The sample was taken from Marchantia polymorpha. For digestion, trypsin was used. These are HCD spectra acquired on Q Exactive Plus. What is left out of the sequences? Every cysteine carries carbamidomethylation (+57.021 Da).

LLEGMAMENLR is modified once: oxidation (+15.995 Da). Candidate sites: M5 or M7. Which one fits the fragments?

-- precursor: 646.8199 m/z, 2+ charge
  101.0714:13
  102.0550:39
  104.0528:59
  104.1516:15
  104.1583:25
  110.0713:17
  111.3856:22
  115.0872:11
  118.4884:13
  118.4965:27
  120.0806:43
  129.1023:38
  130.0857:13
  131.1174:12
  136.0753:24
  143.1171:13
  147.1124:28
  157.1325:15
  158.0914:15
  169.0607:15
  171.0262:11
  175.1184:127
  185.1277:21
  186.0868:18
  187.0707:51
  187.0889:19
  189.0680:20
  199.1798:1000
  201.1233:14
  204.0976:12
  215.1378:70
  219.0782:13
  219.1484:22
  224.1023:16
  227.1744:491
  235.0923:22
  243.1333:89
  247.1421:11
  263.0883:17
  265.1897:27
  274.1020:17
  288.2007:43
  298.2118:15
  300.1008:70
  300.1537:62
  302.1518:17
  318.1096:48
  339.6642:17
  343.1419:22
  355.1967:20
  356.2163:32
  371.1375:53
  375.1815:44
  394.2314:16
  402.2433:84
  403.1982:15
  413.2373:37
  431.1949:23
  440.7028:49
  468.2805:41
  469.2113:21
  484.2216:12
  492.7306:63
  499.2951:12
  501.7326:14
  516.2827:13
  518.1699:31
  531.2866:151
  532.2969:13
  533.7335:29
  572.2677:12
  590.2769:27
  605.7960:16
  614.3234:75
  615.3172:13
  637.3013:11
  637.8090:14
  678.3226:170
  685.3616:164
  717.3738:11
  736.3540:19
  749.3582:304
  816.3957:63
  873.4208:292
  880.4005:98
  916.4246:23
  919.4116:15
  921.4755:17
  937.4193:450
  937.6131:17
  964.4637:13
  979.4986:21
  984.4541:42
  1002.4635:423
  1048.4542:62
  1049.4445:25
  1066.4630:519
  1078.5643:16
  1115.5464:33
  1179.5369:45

Agreement with y_6++ at 375.1815, y_5 at 678.3226 and y_6 at 749.3582 is found for M7 but not for M5. It is on M7, making the peptide LLEGMAM[+15.9949]ENLR.

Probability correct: 0.99
Labelled peaks:
Imm-E 102.06
Imm-M 104.05
y_1-NH3 158.09
internal EG-H2O 169.06
y_1 175.12
internal EG 187.07
internal GM 189.07
a_2 199.18
internal LE-CO 215.14
internal AM[+15.9949] 219.08
b_2 227.17
internal LE 243.13
y_2 288.20
internal EGM-H2O 300.10
internal LEG 300.15
internal EGM 318.11
y_5++ 339.66
b_3 356.22
y_6++ 375.18
y_3 402.24
b_4 413.24
internal LEGM 431.19
y_7++ 440.70
y_8++ 469.21
y_9-CH4SO++ 501.73
y_4 531.29
y_9++ 533.73
y_10++ 590.28
y_5-CH4SO 614.32
b_6 615.32
parent-H2O++ 637.81
y_5 678.32
y_6-CH4SO 685.36
y_6 749.36
y_7-CH4SO 816.40
y_8-CH4SO 873.42
y_7 880.40
y_8-H2O 919.41
y_8 937.42
y_9-CH4SO 1002.46
y_9-H2O 1048.45
y_9-NH3 1049.44
y_9 1066.46
y_10-CH4SO 1115.55
y_10 1179.54